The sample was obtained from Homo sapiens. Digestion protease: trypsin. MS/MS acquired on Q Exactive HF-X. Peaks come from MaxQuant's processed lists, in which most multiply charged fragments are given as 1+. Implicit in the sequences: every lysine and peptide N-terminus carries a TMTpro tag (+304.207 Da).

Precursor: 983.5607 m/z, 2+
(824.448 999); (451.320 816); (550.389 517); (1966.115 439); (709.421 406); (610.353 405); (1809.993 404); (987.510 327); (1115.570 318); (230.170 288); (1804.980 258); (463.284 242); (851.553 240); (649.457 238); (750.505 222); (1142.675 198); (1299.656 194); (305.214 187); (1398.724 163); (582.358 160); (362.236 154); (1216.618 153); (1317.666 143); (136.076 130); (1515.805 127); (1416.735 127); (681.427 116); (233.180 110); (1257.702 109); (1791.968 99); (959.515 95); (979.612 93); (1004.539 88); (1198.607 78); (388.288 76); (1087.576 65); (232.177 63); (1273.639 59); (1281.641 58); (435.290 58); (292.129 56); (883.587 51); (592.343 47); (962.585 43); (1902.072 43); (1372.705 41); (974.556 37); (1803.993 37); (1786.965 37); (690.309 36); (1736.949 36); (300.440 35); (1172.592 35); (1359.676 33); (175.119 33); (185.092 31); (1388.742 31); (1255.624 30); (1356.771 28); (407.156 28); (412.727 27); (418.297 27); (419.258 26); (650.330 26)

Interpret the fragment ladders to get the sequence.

In neutral form, the 2+ precursor at m/z 983.5607 has a mass of 1965.107 Da.

y-ion series, C-terminus onward, starting at 19.018 (water plus a proton):
y1 451.320: +432.302 = K(+304.21)
y2 550.389: +99.069 = V
y3 649.457: +99.068 = V
y4 750.505: +101.048 = T
y5 851.553: +101.048 = T
y6 979.612: +128.059 = Q
y7 1142.675: +163.063 = Y
y8 1257.702: +115.027 = D
y9 1356.771: +99.069 = V
From: last y ion; to: whole peptide (MH+); difference: 609.34 = residues not identified by this step

With a proton (1.007) as the starting point, the b ladder from the N-terminus reads:
b1 362.236: +361.229 = G with the terminal +304.21
b2 463.284: +101.048 = T
b3 610.353: +147.069 = F
b4 709.421: +99.068 = V
b5 824.448: +115.027 = D
b6 987.510: +163.062 = Y
b7 1115.570: +128.060 = Q
b8 1216.618: +101.048 = T
b9 1317.666: +101.048 = T
b10 1416.735: +99.069 = V
b11 1515.805: +99.070 = V
End of the b ladder to MH+ - H2O: 432.30 = K(+304.21)

This spectrum was matched to GTFVDYQTTVVK, which has a computed mass of 1965.107 Da.

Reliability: 99%
Ion assignments:
  451.320 y1
  550.389 y2
  649.457 y3
  750.505 y4
  851.553 y5
  979.612 y6
  1142.675 y7
  1257.702 y8
  1356.771 y9
  362.236 b1
  463.284 b2
  610.353 b3
  709.421 b4
  824.448 b5
  987.510 b6
  1115.570 b7
  1216.618 b8
  1317.666 b9
  1416.735 b10
  1515.805 b11
  962.585 y6-NH3
  592.343 b3-H2O
  1198.607 b8-H2O
  1299.656 b9-H2O
  1398.724 b10-H2O
  435.290 a2
  582.358 a3
  681.427 a4
  959.515 a6
  1087.576 a7
  1388.742 a10
  974.556 precursor-H2O^2
  1966.115 precursor
  292.129 internal YQ
  407.156 internal DYQ
  136.076 immonium Y
  305.214 cleaved tag